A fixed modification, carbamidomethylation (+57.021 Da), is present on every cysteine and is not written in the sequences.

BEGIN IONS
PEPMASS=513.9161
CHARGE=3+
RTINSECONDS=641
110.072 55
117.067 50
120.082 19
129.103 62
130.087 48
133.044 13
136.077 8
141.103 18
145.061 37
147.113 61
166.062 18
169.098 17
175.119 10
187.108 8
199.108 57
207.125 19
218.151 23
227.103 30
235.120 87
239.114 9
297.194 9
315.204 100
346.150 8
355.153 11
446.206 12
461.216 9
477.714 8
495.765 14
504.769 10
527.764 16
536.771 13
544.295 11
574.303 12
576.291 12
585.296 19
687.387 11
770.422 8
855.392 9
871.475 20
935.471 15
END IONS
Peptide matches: {"GSPEPHTM[Oxidation]ICVPAK": 0.99}
Elemental formula: C65H106N18O21S2
Monoisotopic mass: 1538.7221 Da
Precursor error: +2.8 ppm
Protein: Ribonucleases P/MRP protein subunit POP1 (POP1, Q99575)
Protein's organism: Homo sapiens
Neutral mass: 1538.726 Da
Matched peaks:
110.072,immonium H
117.067,a(2)
129.103,y(1)-H2O
130.087,y(1)-NH3
133.044,immonium C(cam)
141.103,int. PA-CO
145.061,b(2)
147.113,y(1)
169.098,int. PA
199.108,int. PE-CO
207.125,int. PH-CO
218.151,y(2)
227.103,int. PE
235.120,int. PH
239.114,int. HT
297.194,y(3)-H2O
315.204,y(3)
461.216,int. PEPH
504.769,y(9)-CH4SO(2+)
527.764,y(9)-H2O(2+)
536.771,y(9)(2+)
574.303,y(5)
576.291,y(10)-H2O(2+)
585.296,y(10)(2+)
687.387,y(6)
770.422,y(7)-CH4SO
871.475,y(8)-CH4SO
935.471,y(8)

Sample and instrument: Source species: Homo sapiens. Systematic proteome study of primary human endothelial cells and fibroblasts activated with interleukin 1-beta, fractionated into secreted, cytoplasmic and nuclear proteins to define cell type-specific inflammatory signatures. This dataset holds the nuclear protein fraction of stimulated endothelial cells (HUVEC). The proteins were cleaved with trypsin. Fragmentation method: HCD.